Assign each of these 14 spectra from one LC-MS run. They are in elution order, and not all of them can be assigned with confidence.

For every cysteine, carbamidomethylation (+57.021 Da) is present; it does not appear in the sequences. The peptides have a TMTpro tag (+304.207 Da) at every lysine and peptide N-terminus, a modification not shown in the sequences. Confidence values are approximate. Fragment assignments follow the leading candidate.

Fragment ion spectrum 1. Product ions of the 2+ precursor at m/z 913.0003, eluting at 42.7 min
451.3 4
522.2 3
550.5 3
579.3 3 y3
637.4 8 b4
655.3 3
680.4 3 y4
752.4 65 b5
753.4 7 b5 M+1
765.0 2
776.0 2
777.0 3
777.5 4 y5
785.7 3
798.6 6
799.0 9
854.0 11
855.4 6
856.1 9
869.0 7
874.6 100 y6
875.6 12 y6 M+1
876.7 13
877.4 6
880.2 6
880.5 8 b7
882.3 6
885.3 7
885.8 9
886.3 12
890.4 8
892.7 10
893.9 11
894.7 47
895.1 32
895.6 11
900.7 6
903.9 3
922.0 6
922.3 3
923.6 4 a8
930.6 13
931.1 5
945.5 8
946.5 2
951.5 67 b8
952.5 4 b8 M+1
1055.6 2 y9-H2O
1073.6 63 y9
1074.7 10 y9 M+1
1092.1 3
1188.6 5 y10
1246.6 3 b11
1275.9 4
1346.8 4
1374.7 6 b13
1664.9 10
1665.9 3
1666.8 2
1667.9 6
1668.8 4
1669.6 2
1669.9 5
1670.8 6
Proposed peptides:
  SSASN(deam)GAAPPTGAK, probability 0.99
Cleavages seen: 8 of 13 | Protein match: Regulatory protein (KY5_0675, A0A291Q2E2) | Protein positions: 90-103

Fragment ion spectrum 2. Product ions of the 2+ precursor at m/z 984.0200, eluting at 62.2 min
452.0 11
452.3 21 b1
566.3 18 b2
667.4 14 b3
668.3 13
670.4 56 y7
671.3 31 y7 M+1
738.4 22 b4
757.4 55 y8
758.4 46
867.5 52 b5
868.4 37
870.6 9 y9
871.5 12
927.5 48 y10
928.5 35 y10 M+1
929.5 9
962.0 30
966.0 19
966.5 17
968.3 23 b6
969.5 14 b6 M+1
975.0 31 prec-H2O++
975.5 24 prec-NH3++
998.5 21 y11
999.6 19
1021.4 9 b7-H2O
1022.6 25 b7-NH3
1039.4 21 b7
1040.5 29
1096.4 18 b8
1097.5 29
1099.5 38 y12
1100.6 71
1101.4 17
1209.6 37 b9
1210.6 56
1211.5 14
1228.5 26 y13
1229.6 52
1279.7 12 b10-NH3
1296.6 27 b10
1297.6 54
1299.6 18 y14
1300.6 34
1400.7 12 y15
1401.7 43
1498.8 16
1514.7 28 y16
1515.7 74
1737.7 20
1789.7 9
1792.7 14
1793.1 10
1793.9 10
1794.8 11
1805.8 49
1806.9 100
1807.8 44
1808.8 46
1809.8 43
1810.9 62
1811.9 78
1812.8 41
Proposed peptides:
  FNTAETAGLSPAANAAR with an M+1 precursor, probability 0.99
Cleavages seen: 10 of 16 | Protein match: Pyruvate dehydrogenase E1 component (KY5_2168, A0A291Q6P7) | Protein positions: 733-749

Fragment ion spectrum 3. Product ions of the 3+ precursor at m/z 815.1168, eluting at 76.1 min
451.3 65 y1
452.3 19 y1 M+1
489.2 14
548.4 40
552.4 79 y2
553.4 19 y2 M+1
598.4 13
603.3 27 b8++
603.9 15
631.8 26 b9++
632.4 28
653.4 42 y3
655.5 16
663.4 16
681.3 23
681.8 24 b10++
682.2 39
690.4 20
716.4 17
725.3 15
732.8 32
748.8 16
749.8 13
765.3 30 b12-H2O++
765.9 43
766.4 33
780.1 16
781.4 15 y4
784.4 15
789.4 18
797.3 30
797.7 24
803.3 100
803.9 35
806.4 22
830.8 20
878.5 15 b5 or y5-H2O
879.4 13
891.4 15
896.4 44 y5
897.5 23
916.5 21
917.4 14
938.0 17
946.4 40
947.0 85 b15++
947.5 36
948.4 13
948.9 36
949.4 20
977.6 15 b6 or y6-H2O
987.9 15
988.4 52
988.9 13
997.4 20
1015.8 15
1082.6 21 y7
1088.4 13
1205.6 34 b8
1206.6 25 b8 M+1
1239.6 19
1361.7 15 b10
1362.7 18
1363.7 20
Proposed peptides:
  PTFNNVDIGVSVDQTTK, probability 0.99
Cleavages seen: 8 of 16 | Protein match: Cholesterol esterase (KY5_5546, A0A291QGF0) | Protein positions: 134-150

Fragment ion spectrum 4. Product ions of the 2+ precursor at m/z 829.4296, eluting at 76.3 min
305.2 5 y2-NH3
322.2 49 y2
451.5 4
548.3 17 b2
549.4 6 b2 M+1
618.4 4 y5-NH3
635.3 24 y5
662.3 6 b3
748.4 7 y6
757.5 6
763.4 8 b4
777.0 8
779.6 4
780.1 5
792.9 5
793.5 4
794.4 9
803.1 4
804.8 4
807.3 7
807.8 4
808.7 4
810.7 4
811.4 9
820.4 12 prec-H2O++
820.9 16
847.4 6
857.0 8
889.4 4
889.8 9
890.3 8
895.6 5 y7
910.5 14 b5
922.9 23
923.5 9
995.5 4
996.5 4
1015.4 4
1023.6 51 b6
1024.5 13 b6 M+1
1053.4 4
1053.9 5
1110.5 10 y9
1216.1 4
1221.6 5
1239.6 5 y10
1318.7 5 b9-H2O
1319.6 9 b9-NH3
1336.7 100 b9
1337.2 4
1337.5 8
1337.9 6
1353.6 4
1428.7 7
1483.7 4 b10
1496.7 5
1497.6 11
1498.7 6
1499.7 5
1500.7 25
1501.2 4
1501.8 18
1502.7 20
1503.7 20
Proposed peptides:
  NENTFLPTN(deam)FR, probability 0.99
Cleavages seen: 8 of 10 | Protein match: glycerophosphodiester phosphodiesterase (KY5_1352c, A0A291Q3N0) | Protein positions: 339-349

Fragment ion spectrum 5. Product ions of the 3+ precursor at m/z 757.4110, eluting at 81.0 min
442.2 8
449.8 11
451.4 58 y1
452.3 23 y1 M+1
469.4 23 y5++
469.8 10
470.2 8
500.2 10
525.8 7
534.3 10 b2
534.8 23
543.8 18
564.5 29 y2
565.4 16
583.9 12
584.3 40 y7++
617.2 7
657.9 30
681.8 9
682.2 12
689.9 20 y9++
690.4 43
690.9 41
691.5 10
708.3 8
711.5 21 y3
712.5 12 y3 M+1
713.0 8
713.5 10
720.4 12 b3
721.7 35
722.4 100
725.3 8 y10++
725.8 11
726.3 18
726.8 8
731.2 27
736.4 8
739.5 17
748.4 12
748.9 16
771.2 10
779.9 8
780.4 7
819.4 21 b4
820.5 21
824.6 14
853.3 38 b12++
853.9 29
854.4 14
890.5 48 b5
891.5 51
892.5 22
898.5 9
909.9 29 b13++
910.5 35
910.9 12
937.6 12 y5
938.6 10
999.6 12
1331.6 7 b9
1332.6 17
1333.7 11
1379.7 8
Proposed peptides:
  TQWVAPDDNPEFLK with an M+2 precursor, probability 0.50
  TQWVAPDDN(deam)PEFLK with an M+1 precursor, probability 0.45
Protein match: Putative membrane protein (KY5_4599c, A0A291QDQ0) | Protein positions: 74-87

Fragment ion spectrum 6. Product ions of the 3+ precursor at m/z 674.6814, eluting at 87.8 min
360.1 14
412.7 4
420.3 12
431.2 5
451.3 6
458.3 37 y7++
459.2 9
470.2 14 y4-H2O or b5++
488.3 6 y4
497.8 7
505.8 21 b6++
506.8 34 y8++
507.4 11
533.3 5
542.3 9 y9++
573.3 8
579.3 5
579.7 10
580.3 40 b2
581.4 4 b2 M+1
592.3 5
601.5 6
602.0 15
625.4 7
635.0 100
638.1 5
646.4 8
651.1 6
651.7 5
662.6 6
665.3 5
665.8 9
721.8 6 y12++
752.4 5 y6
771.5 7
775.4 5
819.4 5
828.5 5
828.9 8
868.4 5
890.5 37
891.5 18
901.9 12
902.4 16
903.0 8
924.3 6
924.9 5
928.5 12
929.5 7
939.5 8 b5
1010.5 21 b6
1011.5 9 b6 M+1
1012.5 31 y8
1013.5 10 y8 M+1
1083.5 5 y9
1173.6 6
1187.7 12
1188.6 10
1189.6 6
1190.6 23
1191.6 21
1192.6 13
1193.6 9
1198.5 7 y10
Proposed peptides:
  FQPFDAPYTYAEIR, probability 0.99
Cleavages seen: 7 of 13 | Protein match: Putative oxidoreductase (KY5_3731c, A0A291QAM4) | Protein positions: 68-81

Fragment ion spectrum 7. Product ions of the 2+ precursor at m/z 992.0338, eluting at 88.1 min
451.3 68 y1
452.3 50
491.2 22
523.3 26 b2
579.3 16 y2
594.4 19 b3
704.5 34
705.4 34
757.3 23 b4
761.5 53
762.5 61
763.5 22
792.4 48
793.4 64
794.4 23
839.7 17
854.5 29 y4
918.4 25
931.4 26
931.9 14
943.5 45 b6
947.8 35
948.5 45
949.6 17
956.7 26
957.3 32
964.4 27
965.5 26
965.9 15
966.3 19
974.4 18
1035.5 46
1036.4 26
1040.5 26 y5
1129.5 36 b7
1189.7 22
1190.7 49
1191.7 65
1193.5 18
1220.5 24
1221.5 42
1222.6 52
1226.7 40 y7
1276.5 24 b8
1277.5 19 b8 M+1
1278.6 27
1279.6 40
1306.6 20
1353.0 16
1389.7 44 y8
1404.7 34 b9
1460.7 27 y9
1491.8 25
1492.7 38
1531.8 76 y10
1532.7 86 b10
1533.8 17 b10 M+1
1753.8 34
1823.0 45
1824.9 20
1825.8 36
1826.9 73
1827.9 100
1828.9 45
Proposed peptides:
  FAAYGEWFQQK, probability 0.99
Cleavages seen: 9 of 10 | Protein match: Oxidoreductase (KY5_4724, A0A291QDQ1) | Protein positions: 90-100

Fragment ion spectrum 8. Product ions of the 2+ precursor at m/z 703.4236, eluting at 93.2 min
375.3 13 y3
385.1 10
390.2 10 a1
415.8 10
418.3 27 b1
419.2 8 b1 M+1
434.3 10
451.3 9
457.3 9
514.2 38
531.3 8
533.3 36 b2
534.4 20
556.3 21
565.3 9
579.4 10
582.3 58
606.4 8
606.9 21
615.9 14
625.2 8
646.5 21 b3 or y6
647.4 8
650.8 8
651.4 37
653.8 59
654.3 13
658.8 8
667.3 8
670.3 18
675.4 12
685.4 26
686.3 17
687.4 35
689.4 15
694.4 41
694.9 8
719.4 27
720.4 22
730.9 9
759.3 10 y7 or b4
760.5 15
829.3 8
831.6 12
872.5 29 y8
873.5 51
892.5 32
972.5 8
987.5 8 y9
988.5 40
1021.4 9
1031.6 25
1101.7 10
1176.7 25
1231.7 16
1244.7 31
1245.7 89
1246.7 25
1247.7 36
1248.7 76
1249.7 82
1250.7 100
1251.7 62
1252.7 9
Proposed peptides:
  IDLLAAELSR with an M+1 precursor, probability 0.45
  EAGITVRTVR, probability 0.05
  other, probability 0.50

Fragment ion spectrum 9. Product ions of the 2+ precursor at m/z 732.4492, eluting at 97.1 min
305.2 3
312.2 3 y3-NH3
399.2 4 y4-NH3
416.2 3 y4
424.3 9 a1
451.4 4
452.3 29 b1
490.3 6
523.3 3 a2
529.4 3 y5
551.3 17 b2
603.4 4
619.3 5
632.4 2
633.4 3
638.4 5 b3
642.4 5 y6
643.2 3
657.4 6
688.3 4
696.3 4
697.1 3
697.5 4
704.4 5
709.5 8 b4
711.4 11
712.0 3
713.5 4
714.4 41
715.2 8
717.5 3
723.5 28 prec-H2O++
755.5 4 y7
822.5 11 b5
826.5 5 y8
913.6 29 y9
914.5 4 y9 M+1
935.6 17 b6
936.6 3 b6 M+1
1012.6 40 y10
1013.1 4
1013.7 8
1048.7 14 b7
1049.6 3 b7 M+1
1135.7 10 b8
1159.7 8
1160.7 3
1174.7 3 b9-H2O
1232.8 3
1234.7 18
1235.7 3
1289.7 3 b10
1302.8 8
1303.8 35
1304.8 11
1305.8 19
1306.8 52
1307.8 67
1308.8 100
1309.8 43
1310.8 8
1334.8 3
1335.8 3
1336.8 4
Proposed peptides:
  FVSALLLSGPR, probability 0.99
Cleavages seen: 9 of 10 | Protein match: 3-phosphoshikimate 1-carboxyvinyltransferase (aroA, A0A291QFR3) | Protein positions: 184-194

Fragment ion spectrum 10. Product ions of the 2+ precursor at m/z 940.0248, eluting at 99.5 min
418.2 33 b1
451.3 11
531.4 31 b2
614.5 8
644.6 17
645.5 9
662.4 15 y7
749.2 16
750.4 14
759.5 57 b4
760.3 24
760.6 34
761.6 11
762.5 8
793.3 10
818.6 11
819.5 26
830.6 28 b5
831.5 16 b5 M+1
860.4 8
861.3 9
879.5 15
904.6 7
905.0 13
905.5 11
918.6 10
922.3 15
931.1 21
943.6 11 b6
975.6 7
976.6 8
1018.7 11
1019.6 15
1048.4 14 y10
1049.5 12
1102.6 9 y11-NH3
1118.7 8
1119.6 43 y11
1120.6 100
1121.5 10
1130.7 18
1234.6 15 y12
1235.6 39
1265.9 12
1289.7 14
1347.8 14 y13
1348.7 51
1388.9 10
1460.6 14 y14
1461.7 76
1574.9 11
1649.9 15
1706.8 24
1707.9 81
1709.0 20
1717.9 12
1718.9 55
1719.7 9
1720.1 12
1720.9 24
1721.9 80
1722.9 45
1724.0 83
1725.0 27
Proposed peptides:
  LLLDALWSQSGSAGR with an M+1 precursor, probability 0.99
Cleavages seen: 7 of 14 | Protein match: Putative helicase protein (KY5_3109c, A0A291Q9F3) | Protein positions: 422-436

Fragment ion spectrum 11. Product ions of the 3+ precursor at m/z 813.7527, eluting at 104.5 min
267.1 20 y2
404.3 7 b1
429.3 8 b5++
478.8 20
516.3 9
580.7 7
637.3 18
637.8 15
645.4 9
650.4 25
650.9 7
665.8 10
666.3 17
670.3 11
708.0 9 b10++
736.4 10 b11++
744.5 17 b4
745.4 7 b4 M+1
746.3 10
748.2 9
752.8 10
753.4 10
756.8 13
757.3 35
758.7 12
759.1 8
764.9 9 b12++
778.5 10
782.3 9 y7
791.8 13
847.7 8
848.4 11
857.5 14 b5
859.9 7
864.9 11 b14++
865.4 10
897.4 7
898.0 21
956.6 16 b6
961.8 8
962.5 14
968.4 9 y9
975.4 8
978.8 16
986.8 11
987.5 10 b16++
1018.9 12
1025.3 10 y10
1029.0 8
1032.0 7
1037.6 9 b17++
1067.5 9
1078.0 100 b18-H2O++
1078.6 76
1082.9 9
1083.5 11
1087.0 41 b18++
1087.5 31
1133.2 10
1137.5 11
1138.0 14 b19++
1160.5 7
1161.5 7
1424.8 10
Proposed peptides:
  VQVLLVDDLDGGEADETVTF, probability 0.90
Cleavages seen: 13 of 19

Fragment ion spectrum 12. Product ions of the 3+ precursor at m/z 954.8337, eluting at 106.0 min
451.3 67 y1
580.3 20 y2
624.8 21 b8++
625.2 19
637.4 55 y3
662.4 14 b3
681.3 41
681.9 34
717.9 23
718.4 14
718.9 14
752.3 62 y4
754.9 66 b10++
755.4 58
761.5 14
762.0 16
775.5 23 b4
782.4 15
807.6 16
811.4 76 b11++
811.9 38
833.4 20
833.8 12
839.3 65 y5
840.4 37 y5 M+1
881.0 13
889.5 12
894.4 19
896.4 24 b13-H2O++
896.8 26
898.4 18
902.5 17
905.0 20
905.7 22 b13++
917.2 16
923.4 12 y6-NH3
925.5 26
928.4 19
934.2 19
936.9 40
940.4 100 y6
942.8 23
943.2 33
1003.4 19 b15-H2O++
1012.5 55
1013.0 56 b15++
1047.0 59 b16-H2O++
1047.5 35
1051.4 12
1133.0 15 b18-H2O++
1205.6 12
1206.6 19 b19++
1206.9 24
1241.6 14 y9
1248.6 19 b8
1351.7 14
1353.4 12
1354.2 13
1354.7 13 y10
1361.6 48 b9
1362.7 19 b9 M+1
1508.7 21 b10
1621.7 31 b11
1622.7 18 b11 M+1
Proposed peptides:
  IN(deam)EIDGDWLFLSTLTSDGEK, probability 0.95
Cleavages seen: 13 of 19 | Protein match: Iron(III) dicitrate transport system, periplasmic iron-binding protein FecB (KY5_3421, A0A291Q9R6) | Protein positions: 260-279

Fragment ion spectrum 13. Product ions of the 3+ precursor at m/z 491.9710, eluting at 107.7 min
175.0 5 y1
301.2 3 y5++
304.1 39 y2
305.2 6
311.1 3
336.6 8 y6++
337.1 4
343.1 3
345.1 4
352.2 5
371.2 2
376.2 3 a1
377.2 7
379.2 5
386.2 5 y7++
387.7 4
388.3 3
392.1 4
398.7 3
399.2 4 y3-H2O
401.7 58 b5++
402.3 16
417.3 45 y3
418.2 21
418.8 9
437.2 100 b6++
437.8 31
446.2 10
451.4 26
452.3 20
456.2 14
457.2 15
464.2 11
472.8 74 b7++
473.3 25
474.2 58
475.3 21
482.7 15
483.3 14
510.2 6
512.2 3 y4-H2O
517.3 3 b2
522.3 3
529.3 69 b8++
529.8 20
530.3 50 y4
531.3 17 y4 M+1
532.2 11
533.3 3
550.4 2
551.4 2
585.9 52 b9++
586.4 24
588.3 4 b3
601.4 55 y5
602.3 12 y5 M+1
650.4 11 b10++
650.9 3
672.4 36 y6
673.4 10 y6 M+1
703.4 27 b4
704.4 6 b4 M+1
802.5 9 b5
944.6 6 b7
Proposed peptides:
  VLADVAAILER, probability 0.99
Cleavages seen: 9 of 10 | Protein match: Dihydrolipoamide acetyltransferase component of pyruvate dehydrogenase complex (KY5_4135, A0A291QCG1) | Protein positions: 455-465

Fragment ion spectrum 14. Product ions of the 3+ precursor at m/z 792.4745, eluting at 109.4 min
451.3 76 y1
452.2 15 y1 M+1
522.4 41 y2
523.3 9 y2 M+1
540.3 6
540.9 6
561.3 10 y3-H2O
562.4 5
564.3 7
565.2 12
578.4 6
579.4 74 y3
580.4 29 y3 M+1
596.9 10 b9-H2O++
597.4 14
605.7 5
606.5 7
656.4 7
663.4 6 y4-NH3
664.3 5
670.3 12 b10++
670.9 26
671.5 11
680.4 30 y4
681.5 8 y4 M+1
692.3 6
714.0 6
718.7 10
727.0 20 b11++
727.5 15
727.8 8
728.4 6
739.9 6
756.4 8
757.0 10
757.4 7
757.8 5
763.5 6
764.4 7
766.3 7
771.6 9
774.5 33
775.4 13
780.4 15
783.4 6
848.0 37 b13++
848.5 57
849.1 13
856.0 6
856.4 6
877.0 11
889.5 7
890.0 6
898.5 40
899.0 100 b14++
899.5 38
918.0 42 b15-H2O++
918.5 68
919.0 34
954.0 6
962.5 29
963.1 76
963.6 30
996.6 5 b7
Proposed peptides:
  EPLPALATLELELTGAK with an M+1 precursor, probability 0.90
Cleavages seen: 7 of 16 | Protein match: DUF2617 domain-containing protein (KY5_4249, A0A291QCP6) | Protein positions: 24-40

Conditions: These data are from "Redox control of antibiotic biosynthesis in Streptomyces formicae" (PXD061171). The sample analysed here came from Streptomyces formicae. Recorded for this sample: material: whole-cell biomass; medium: SFM agar; time: 5 days growth. Proteins were cut into peptides with trypsin. Data were collected with CID fragmentation on Orbitrap Eclipse. Fragment m/z values are accurate only to about 0.5.